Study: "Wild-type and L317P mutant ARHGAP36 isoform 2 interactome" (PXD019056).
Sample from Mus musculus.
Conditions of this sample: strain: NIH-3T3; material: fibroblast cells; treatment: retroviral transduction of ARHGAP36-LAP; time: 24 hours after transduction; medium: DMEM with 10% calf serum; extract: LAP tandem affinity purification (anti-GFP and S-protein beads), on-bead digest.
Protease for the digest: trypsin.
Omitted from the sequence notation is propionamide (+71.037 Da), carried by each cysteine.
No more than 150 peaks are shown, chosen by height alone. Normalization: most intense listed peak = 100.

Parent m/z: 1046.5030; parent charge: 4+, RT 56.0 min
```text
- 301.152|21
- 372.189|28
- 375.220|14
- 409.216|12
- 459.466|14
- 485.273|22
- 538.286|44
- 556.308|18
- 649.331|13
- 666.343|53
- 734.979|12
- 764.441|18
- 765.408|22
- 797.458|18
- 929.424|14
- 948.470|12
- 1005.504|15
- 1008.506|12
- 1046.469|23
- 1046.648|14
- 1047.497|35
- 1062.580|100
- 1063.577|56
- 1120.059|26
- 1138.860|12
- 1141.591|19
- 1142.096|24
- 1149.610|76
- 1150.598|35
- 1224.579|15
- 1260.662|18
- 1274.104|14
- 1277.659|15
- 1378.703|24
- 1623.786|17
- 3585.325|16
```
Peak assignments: 301.15 [b3], 372.19 [b4], 375.22 [y3], 485.27 [b5], 538.29 [y4], 556.31 [b6], 649.33 [y5-NH3], 666.34 [y5], 765.41 [y6], 797.46 [b8], 1062.58 [y9], 1063.58 [y9 M+1], 1149.61 [y10], 1260.66 [y11-NH3], 1277.66 [y11], 1378.70 [y12], 1623.79 [y15]
Best candidate: TAQALAQLAAQHSQSGSTTTSSWDMGSTTQSPSLVQYDLK, fairly confident, 90%
PTMs: none | Precursor mass error: +0.4 ppm